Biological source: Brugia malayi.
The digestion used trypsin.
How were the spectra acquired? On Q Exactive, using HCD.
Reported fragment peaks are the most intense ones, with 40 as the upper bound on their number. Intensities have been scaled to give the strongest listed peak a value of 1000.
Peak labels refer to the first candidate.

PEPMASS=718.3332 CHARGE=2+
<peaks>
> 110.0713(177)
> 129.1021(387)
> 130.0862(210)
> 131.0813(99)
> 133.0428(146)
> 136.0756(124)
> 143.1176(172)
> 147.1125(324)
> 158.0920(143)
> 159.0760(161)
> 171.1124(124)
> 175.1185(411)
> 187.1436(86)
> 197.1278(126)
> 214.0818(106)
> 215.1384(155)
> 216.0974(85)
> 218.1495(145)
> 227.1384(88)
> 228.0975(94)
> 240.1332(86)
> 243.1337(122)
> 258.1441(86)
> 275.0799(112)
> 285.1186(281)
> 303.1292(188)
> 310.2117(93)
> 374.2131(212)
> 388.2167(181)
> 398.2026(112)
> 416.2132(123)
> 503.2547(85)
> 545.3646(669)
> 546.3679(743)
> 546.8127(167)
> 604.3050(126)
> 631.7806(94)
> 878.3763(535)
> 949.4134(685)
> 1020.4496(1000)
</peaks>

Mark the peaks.
175.1185	y(1) +R
374.2131	y(3) +AQ
503.2547	y(4) +E
604.3050	y(5) +T
878.3763	y(7) +C[Carbamidomethyl]N
949.4134	y(8) +A
1020.4496	y(9) +A
159.0760	b(2) +AS
303.1292	b(4) +SG
416.2132	b(5) +I
158.0920	y(1)-NH3
228.0975	b(3)-H2O
285.1186	b(4)-H2O
398.2026	b(5)-H2O
131.0813	a(2)
388.2167	a(5)
143.1176	internal-GI-CO
171.1124	internal-GI
216.0974	internal-NT
240.1332	internal-SGI-H2O
258.1441	internal-SGI
275.0799	internal-C[Carbamidomethyl]N
133.0428	Imm-C(cam)

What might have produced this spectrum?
{"ASSGIAAC[Carbamidomethyl]NTEAQR": 0.99}

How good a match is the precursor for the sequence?
Referenced to the computed m/z of 718.3333, the error is -0.2 ppm.

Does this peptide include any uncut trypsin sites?
Zero missed sites.

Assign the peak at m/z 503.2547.
Peak m/z 503.2547 -> y(4): the last 4 residues (EAQR), charge 1+.

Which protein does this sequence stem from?
fumarate reductase (NADH) (Bm4209, A0A4E9EZ85), residues 80 to 93 (other genes whose proteins hold it: 2).